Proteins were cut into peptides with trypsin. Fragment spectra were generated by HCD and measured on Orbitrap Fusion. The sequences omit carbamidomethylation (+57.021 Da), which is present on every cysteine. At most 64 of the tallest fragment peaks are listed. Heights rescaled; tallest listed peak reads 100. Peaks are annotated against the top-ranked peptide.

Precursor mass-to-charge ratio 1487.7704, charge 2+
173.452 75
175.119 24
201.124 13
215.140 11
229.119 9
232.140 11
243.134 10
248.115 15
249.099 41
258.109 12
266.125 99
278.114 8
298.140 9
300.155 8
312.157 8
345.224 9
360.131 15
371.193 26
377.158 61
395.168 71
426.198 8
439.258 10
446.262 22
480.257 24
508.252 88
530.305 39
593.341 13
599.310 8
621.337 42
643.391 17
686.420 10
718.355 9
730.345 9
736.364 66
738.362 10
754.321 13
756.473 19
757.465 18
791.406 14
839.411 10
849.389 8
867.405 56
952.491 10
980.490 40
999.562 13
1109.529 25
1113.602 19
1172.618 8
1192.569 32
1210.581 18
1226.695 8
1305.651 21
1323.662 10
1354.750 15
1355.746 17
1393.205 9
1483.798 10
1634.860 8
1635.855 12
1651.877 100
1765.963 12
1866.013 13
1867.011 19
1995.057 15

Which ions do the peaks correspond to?
- 175.12: y1 +R
- 232.14: y2 +G
- 345.22: y3 +L
- 530.31: y5 +GQ
- 643.39: y6 +I
- 756.47: y7 +L
- 999.56: y9 +NE
- 1113.60: y10 +N
- 1226.70: y11 +L
- 1354.75: y12 +Q
- 1483.80: y13 +E
- 1651.88: y15 +PA
- 1866.01: y17 +TL
- 1995.06: y18 +E
- 266.13: b2 +HQ
- 395.17: b3 +E
- 508.25: b4 +I
- 621.34: b5 +I
- 736.36: b6 +D
- 867.41: b7 +M
- 980.49: b8 +I
- 1109.53: b9 +E
- 1210.58: b10 +T
- 1323.66: b11 +L
- 1634.86: y15-NH3
- 248.12: b2-H2O
- 249.10: b2-NH3
- 377.16: b3-H2O
- 718.36: b6-H2O
- 849.39: b7-H2O
- 1192.57: b10-H2O
- 1305.65: b11-H2O
- 480.26: a4
- 593.34: a5
- 839.41: a7
- 952.49: a8
- 201.12: int(ID-CO)
- 215.14: int(TL)
- 229.12: int(ID)
- 243.13: int(EI)
- 258.11: int(QE)
- 298.14: int(PAE)
- 371.19: int(QEI)
- 426.20: int(PAEQ)
- 1355.75: y12 isotope
- 1635.86: y15-NH3 isotope
- 1867.01: y17 isotope

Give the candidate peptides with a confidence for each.
HQEIIDMIETLPAEQLNNELIGQLGR [99%]

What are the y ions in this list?
y1, y2, y3, y5, y6, y7, y9, y10, y11, y12, y13, y15, y17 and y18.

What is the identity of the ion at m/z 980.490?
The ion at m/z 980.490 is b8, corresponding to the first 8 residues (HQEIIDMI), charge 1+.

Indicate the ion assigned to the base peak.
m/z 1651.877 = y15; the last 15 residues (PAEQLNNELIGQLGR), charge 1+.